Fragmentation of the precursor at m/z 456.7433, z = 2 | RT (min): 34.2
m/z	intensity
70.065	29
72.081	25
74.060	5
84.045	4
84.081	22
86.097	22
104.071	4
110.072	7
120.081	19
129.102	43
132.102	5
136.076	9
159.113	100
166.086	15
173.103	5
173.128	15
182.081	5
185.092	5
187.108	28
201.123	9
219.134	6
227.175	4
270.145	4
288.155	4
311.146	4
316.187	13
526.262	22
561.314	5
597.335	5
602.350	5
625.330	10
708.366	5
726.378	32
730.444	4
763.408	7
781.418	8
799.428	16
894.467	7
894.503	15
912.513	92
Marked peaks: 182.081 y1 +Y, 526.262 y4 +TRS, 625.330 y5 +V, 726.378 y6 +T, 187.108 b2 +SV, 288.155 b3 +T, 708.366 y6-H2O, 270.145 b3-H2O, 159.113 a2, 72.081 imm(V), 74.060 imm(T), 136.076 imm(Y)
Proposed sequence: SVTVTRSY
Reliability: high, 99%
Alternatives: none
Modifications: none
Molecular formula: C39H65N11O14
Theoretical neutral mass: 911.4712 Da
Precursor error: +0.9 ppm
Intensity explained: 39%
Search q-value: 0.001
From protein: Prelamin-A/C (LMNA, P02545)
Position in protein: 619-626
Organism: Homo sapiens
Order taken from the database: S1-V2, T5-S7

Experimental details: The study covers Homo sapiens and Human immunodeficiency virus 1. Sample conditions: strain: CD4.221-C*12:02; material: B lymphoblastoid cells; treatment: HIV-1 NL4-3 PolV472A infection; genotype: virus Pol V472A mutant; time: 3 days post infection; extract: HLA class I peptides (W6/32 immunoprecipitation); fraction: even fraction pool. The experiment did not involve protease digestion of the sample. Acquisition was done on Q Exactive HF.